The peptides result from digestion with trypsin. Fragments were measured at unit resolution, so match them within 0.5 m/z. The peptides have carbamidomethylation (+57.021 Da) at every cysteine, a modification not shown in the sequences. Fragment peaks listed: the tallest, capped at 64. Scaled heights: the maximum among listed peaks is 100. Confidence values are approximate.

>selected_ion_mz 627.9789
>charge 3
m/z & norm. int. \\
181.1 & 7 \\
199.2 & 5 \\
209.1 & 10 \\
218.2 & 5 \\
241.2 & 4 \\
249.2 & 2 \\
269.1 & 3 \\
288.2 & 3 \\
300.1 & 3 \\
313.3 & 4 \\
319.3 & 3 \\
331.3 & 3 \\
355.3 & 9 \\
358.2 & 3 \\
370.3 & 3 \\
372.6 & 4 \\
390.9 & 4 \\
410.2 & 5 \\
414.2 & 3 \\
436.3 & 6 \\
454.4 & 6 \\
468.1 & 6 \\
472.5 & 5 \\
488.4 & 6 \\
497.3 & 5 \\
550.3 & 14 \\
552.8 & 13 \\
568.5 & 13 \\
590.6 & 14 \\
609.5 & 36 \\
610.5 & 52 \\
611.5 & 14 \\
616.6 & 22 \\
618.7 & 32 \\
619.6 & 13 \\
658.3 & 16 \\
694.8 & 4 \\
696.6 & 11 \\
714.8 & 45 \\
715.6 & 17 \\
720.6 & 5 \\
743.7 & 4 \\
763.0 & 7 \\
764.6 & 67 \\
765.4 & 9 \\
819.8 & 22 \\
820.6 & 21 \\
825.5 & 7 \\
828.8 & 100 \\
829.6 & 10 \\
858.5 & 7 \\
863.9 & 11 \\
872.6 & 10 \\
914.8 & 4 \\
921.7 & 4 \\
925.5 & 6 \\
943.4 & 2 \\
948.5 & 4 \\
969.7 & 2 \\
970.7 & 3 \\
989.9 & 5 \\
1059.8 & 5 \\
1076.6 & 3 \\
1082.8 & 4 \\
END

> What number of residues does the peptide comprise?
The peptide has 16 residues.

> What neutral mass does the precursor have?
1880.915 Da, from (m/z − 1.00728) × 3.

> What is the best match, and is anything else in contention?
1. [+42.0106]-LAQVIFDKNDSDFEAK - strong, 85%

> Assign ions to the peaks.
[(199.2, "a2"), (209.1, "b2-H2O"), (218.2, "y2"), (355.3, "b3"), (454.4, "b4"), (552.8, "y14 3+"), (609.5, "y5"), (658.3, "y11 2+"), (696.6, "y6 or b6-H2O"), (714.8, "y12 2+ or b6"), (764.6, "y13 2+"), (828.8, "y14 2+"), (863.9, "y15 2+"), (925.5, "y8")]